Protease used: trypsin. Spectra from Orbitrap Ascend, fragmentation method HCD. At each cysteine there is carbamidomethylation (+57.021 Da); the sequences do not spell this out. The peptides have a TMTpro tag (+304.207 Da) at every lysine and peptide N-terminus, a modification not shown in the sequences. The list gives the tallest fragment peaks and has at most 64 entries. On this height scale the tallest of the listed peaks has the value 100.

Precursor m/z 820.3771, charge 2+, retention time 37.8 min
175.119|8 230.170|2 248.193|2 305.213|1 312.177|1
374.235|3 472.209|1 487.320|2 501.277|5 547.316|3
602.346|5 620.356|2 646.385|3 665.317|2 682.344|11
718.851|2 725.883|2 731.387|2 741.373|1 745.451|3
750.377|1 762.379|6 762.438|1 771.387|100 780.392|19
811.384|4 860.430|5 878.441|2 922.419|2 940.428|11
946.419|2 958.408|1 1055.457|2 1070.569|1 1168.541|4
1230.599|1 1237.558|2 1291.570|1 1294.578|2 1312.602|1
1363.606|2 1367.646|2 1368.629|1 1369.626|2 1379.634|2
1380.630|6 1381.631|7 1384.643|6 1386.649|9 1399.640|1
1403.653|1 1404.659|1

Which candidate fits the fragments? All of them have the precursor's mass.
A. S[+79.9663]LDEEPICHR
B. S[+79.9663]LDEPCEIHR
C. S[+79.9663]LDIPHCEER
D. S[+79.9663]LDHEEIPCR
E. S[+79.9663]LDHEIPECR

(A)

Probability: 99%
Peak identities: 175.119 [y1]; 312.177 [y2]; 682.344 [y5]; 811.384 [y6]; 940.428 [y7]; 472.209 [b1]; 958.408 [b5]; 1055.457 [b6]; 1168.541 [b7]; 665.317 [y5-NH3]; 922.419 [y7-H2O]; 487.320 [b2-H3PO4]; 602.346 [b3-H3PO4]; 731.387 [b4-H3PO4]; 860.430 [b5-H3PO4]; 1070.569 [b7-H3PO4]; 1230.599 [b8-H3PO4]; 1367.646 [b9-H3PO4]; 771.387 [precursor-H3PO4^2]; 305.213 [whole tag]